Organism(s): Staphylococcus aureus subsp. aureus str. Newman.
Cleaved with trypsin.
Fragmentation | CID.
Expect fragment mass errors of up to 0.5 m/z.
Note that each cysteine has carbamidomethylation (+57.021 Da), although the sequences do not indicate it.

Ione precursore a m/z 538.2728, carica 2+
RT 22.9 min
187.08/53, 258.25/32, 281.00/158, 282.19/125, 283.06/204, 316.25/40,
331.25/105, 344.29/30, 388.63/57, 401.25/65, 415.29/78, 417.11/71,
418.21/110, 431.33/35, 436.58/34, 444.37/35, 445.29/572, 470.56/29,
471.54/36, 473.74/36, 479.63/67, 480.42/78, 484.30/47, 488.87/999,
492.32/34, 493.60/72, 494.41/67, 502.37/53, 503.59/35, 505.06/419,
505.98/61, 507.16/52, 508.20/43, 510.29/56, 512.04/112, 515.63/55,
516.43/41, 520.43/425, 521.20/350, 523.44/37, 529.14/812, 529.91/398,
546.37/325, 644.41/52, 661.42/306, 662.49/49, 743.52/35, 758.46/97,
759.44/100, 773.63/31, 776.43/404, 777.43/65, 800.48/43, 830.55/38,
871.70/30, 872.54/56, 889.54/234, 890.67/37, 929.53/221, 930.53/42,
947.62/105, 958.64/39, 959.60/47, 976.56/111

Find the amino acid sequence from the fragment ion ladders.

The precursor at m/z 538.2728 with charge 2+ has a neutral mass of 1074.531 Da.

y ions in order from the C-terminus, measured from water plus a proton (19.018):
y ion 546.37: +527.35 = a gap, not read here
y ion 661.42: +115.05 = D
y ion 776.43: +115.01 = D
y ion 889.54: +113.11 = L/I
y ion 976.56: +87.02 = S
The gap from the last y ion to the whole peptide (MH+) is 98.98, which corresponds to V

Here is the b series, read from the N-terminus and starting from a proton (1.007):
b ion 187.08: +186.07 = a gap consistent with W, or A + D, or E + G, or S + V
b ion 415.29: +228.21 = a gap consistent with D + L/I, or E + V, or M + P, or N + N
b ion 800.48: +385.19 = a gap, not read here
b ion 929.53: +129.05 = E
Remainder from the last b ion to MH+ minus water: 128.00 = K/Q

The complement of y 546.37 lies 270.30 from b 800.48: a gap consistent with N + R

These steps get as far as VSLDD[gap 270.30]E(K/Q), leaving the gaps open. Leu and Ile weigh the same, so both are written L.

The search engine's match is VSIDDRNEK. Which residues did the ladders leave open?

RN weighs 270.144, for the gap of 270.30.
The peptide's calculated mass is 1074.531 Da.

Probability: 0.99
Fragment matches:
  187.08 b2
  258.25 y2-H2O
  331.25 y5++
  415.29 b4
  445.29 y7++
  488.87 y8++
  502.37 a5
  529.14 precursor-H2O++
  546.37 y4
  644.41 y5-NH3
  661.42 y5
  662.49 y5 isotope
  758.46 y6-H2O
  759.44 y6-NH3
  776.43 y6
  777.43 y6 isotope
  800.48 b7
  872.54 y7-NH3
  889.54 y7
  890.67 y7 isotope
  929.53 b8
  930.53 b8 isotope
  959.60 y8-NH3
  976.56 y8